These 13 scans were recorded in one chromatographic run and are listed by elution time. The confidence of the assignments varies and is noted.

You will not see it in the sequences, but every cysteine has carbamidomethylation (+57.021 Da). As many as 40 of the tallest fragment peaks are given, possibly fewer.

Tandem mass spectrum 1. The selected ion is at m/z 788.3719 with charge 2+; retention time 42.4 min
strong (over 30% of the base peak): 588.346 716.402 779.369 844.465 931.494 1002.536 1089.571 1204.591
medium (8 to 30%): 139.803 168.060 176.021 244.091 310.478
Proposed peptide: QDGADSASQQQTALR
Reliability: 0.99
Share of listed intensity explained: 81% | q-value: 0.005 | Source protein: Heme uptake outer membrane receptor HasR (hasR, Q9HYJ7) | Residues: 37-51 | Cleavage: one end was not made by the enzyme
Explained peaks:
mz,ion
244.091,b2
588.346,y5
716.402,y6
779.369,precursor-18^2+
844.465,y7
931.494,y8
1002.536,y9
1089.571,y10
1204.591,y11

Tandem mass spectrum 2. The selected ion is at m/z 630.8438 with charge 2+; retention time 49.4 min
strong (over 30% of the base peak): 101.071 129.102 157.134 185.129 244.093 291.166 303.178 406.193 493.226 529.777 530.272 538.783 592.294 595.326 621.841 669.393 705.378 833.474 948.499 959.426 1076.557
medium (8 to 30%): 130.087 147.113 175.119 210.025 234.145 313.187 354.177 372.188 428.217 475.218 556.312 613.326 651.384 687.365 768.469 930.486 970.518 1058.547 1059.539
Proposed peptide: ALQDKLVSN[+0.9840]GSK
Reliability: 0.99
Share of listed intensity explained: 91% | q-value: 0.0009 | Source protein: Skp-like protein (PA3647, Q9HXY5) | Residues: 68-79
Explained peaks:
mz,ion
101.071,Q immonium
129.102,y1-18
130.087,y1-17
147.113,y1
157.134,a2
185.129,b2
234.145,y2
244.093,int QD
291.166,y3
313.187,b3
372.188,int QDK
406.193,y4
428.217,b4
475.218,y5-18
493.226,y5
529.777,y10-18^2+
530.272,y10-17^2+
538.783,y10^2+
556.312,b5
592.294,y6
595.326,y11^2+
621.841,precursor-18^2+
651.384,b6-18
669.393,b6
687.365,y7-18
705.378,y7
768.469,b7
833.474,y8
930.486,y9-18
948.499,y9
970.518,b9
1058.547,y10-18
1059.539,y10-17
1076.557,y10

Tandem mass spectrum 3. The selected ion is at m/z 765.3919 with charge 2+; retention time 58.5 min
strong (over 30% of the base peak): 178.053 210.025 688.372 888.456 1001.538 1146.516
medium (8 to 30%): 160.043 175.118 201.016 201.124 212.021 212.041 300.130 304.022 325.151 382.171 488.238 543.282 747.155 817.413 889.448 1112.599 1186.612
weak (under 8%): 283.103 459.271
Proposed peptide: EVNGQLAETQVNAR selected as M+1
Reliability: 0.99
Share of listed intensity explained: 44% | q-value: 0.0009 | Source protein: Alkaline protease secretion protein AprE (aprE, Q03025) | Residues: 253-266
Explained peaks:
mz,ion
175.118,y1
201.124,a2
300.130,int NGQ
325.151,b3-18
382.171,b4-18
459.271,y4
688.372,y6
817.413,y7
888.456,y8
1001.538,y9
1186.612,y11

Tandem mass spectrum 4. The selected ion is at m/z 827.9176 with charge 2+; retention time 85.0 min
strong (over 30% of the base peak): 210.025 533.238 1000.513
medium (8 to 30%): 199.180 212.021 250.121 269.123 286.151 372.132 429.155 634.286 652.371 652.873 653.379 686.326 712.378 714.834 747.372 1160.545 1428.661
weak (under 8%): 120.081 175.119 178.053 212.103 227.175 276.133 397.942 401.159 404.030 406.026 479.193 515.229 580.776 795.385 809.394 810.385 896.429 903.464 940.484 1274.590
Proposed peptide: GDLAEEVSKGGSTFTR selected as M+1
Reliability: 0.50
Explained peaks:
mz,ion
120.081,F immonium
175.119,y1
940.484,y9

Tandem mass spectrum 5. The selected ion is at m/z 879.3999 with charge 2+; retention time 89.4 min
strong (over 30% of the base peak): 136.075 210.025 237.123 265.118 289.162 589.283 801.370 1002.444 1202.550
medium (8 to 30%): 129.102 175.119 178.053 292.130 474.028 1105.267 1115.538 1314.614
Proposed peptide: TYYQSLSNPN[+0.9840]WNNR
Reliability: 0.90
Competing matches: TYYQSLSNPNWN[+0.9840]NR - 0.05
Share of listed intensity explained: 70% | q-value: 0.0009 | Source protein: Fe(3+)-pyochelin receptor (fptA, P42512) | Residues: 692-705
Explained peaks (best match):
mz,ion
136.075,Y immonium
175.119,y1
237.123,a2
265.118,b2
289.162,y2
292.130,int YQ
589.283,y4
801.370,y6
1002.444,y8
1115.538,y9
1202.550,y10

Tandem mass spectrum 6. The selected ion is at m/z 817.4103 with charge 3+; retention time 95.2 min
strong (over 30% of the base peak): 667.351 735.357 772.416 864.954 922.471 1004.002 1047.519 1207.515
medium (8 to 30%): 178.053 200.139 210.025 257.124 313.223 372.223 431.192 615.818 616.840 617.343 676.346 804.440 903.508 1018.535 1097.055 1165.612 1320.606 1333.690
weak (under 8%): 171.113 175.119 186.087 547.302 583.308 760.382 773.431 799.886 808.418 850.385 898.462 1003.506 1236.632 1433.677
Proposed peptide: GAQVSYN[+0.9840]GQPVDVTPFVRGETAR selected as M+1
Reliability: 0.90
Share of listed intensity explained: 38% | Source protein: HTH cro/C1-type domain-containing protein (PA3804, Q9HXJ3) | Residues: 320-342
Explained peaks:
mz,ion
175.119,y1
257.124,b3
616.840,y11^2+
617.343,y11^2+ 13C
772.416,y14^2+
864.954,y16^2+
922.471,y17^2+
1004.002,y18^2+
1047.519,y19^2+
1097.055,y20^2+

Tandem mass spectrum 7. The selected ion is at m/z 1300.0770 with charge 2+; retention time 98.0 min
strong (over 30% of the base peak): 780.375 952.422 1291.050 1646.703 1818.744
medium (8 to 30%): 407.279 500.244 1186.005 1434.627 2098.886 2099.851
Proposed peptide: IDRDSGMTSTAPAMPDGDWQAYGR selected as M+1
Reliability: 0.60
Explained peaks:
mz,ion
500.244,b4
780.375,y6
952.422,y8
1291.050,precursor-17^2+
1434.627,b14
1646.703,b16
1818.744,b18
2098.886,y20

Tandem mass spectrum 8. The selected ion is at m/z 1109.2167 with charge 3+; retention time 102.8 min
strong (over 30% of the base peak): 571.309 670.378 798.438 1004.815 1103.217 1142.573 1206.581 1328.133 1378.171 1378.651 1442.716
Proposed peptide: ALEKEVQDEGATVQSSEDRAPNTLTTHLER selected as M+1
Reliability: 0.60
Explained peaks:
mz,ion
571.309,b5
670.378,b6
798.438,b7
1103.217,precursor-17^3+
1206.581,y22^2+
1328.133,y24^2+

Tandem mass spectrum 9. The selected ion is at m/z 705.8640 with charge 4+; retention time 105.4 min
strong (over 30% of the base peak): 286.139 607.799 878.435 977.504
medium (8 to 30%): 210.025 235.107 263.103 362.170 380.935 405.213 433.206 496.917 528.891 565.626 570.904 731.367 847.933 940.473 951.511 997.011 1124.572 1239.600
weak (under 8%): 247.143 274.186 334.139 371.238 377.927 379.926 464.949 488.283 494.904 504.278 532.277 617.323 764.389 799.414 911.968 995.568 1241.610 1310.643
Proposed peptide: AEQASLVQLGGAPAETWDQPRKDVPR selected as M+1
Reliability: 0.45
Competing matches: AEQASLVQ[+0.9840]LGGAPAETWDQPRKDVPR - 0.25; AEQ[+0.9840]ASLVQLGGAPAETWDQPRKDVPR - 0.20
Source protein: Enterochelin esterase N-terminal domain-containing protein (PA2452, Q9I130) | Residues: 265-290
Explained peaks (best match):
mz,ion
371.238,y3
565.626,y14^3+
799.414,y13^2+
847.933,y14^2+
911.968,y16^2+
940.473,y17^2+
995.568,y8
997.011,y18^2+

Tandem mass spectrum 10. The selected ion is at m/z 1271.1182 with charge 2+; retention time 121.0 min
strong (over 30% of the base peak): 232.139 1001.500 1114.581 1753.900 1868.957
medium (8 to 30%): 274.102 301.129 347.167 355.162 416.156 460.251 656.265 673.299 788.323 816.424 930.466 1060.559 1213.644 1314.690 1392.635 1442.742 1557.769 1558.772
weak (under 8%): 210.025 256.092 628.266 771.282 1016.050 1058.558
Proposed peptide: N[+0.9840]GTVNWDPVDQTVLANEQVIDGR
Reliability: 0.95
Share of listed intensity explained: 91% | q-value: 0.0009 | Source protein: Leucine--tRNA ligase (leuS, Q9HX33) | Residues: 153-175
Explained peaks:
mz,ion
232.139,y2
256.092,b3-18
274.102,b3
301.129,int NW
347.167,y3
355.162,b4-18
416.156,int NWD
460.251,y4
656.265,b6-17
673.299,b6
771.282,b7-17
788.323,b7
816.424,y7
930.466,y8
1001.500,y9
1114.581,y10
1213.644,y11
1314.690,y12
1442.742,y13
1557.769,y14
1558.772,y14 13C
1753.900,y16
1868.957,y17

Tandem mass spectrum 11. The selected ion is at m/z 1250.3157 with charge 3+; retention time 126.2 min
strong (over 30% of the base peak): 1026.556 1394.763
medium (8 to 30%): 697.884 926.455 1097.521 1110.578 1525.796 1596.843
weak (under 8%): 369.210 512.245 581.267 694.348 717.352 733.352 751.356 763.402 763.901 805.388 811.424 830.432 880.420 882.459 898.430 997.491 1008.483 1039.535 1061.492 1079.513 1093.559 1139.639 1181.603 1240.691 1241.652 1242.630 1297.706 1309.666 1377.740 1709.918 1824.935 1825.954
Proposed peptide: IFSGSSTAFGAAP[+15.9949]NTQASLVDLAMPGTLPVLNEEAVR selected as M+1
Reliability: 0.90
Share of listed intensity explained: 78% | Source protein: Aspartyl/glutamyl-tRNA(Asn/Gln) amidotransferase subunit B (gatB, Q9HVT7) | Residues: 21-57
Explained peaks:
mz,ion
369.210,int PGTL
697.884,y13^2+
717.352,y6
733.352,b8-18
751.356,b8
763.402,y14^2+
763.901,y14^2+ 13C
830.432,y7
880.420,b9-18
898.430,b9
1008.483,b11-18
1026.556,y9
1079.513,b12-18
1097.521,b12
1139.639,y10
1240.691,y11
1297.706,y12
1377.740,y13-17
1394.763,y13
1525.796,y14
1596.843,y15
1709.918,y16
1824.935,y17

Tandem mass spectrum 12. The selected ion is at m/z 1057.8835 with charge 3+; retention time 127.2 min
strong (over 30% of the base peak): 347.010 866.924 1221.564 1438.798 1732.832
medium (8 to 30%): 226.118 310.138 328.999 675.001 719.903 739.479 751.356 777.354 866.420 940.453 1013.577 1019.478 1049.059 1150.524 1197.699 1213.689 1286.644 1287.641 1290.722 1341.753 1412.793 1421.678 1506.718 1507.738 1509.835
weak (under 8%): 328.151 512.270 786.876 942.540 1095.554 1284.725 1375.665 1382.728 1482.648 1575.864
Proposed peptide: FRDAVSSAMNAAPETLAPGASLAQLQAVLDR selected as M+1
Reliability: 0.90
Share of listed intensity explained: 51% | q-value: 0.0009 | Source protein: Cysteine synthase B (PA0399, Q9I6A1) | Residues: 397-427
Explained peaks:
mz,ion
226.118,int APG
310.138,int PET-18
328.151,int PET
512.270,int PETLA
719.903,y14^2+
866.924,b17^2+
942.540,y8
1013.577,y9
1150.524,b11
1213.689,y11
1221.564,b12
1284.725,y12
1341.753,y13
1438.798,y14
1509.835,y15
1732.832,b17

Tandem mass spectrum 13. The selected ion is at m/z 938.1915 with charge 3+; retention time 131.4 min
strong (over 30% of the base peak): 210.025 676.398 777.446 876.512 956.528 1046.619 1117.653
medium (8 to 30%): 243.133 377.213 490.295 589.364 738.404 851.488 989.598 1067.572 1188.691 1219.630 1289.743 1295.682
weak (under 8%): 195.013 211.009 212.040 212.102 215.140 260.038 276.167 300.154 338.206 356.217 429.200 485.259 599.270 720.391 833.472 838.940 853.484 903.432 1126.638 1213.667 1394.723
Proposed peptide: EIIEGPVLSEIDVQTAAGIVTSVITTR selected as M+1
Reliability: 0.90
Share of listed intensity explained: 77% | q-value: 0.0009 | Source protein: Probable molybdopterin-binding protein (PA3441, Q9HYG5) | Residues: 18-44
Explained peaks:
mz,ion
215.140,a2
243.133,b2
276.167,y2
300.154,int IEG
338.206,b3-18
356.217,b3
377.213,y3
485.259,b4
490.295,y4
589.364,y5
676.398,y6
720.391,b7-18
738.404,b7
777.446,y7
833.472,b8-18
851.488,b8
876.512,y8
989.598,y9
1046.619,y10
1067.572,b10
1117.653,y11
1126.638,y22-18^2+
1188.691,y12
1289.743,y13
1295.682,b12
1394.723,b13

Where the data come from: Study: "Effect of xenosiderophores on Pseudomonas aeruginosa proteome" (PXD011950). Organism of origin: Pseudomonas aeruginosa PAO1. Recorded for this sample: strain: PAO1; material: cell lysate; medium: iron-starvation medium. The proteins had been digested by trypsin. Measured on Q Exactive.